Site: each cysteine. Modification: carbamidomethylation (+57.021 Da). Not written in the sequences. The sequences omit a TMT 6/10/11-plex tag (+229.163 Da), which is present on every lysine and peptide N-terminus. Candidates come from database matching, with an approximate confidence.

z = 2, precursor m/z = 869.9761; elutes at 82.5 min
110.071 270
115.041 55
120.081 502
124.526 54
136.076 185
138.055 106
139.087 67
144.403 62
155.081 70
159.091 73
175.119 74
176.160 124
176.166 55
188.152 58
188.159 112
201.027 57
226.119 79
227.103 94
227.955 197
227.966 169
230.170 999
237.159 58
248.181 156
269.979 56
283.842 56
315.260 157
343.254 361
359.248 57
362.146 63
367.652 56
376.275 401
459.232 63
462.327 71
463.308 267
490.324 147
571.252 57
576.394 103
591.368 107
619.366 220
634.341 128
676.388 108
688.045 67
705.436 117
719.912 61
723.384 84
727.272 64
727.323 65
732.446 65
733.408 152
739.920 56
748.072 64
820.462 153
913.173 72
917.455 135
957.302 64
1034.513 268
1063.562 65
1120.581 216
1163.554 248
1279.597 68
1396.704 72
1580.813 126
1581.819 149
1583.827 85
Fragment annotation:
ion	m/z
Imm-F	120.081
Imm-W	159.091
intact tag	230.170
a1	315.260
b1	343.254
y1-NH3	359.248
y1	376.275
a2	462.327
y2	463.308
b2	490.324
y3	576.394
a3	591.368
b3	619.366
b4	676.388
y4	705.436
b5	733.408
y5	820.462
b7	1034.513
y7	1063.562
y8	1120.581
b8	1163.554
y10	1396.704
Likeliest peptide: LFEGGWDEISK, confident
Chemical formula: C75[13C]8H125N15[15N]2O23; Error: +1.9 ppm; Intensity explained: 56%; Bond coverage: 10 of 10; Measured neutral mass: 1737.938 Da

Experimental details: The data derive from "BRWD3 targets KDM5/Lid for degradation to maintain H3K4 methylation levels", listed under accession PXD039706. The sample was prepared from Drosophila melanogaster. Sample conditions: material: embryos; time: 18-24 h after egg laying; extract: anti-HA immunoprecipitation; mixed conditions: BRWD3-HA IP and Oregon-R control IP, 3 replicates each. The peptides come from proteins digested with trypsin. For these measurements the instrument was Orbitrap Fusion and fragmentation was done by HCD.